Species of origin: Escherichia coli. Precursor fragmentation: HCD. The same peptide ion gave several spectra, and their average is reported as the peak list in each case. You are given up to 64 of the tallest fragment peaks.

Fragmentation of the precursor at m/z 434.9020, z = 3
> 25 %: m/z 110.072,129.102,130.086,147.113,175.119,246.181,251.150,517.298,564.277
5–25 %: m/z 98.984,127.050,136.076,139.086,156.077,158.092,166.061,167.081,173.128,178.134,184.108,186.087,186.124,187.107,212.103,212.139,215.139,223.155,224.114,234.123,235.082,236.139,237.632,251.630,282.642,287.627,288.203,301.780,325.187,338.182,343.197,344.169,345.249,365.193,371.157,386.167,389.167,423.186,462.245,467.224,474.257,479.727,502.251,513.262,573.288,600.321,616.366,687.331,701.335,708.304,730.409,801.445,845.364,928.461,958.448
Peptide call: LHNHANVGDVVK, probability 0.99
PTMs: none | Monoisotopic mass: 1301.6840 Da | Matched intensity: 59% | Bond coverage: 9 of 11 | Organism: Escherichia coli
Annotation: imm H (110.072), y1-H2O (129.102), y1 (147.113), y1-NH3 (130.086), b2 (251.150), y5 (517.298), y2 (246.181), b9 (958.448), y3^2 (173.128), b4 (502.251), b9^2 (479.727), b6^2 (344.169), y3 (345.249), y7 (730.409), a2 (223.155), y6 (616.366), b3 (365.193), a4 (474.257), b4^2 (251.630), y8 (801.445), b6 (687.331), int. AN (186.087), int. HNH (389.167), b5 (573.288), int. AN-CO (158.092), int. NVGD (386.167)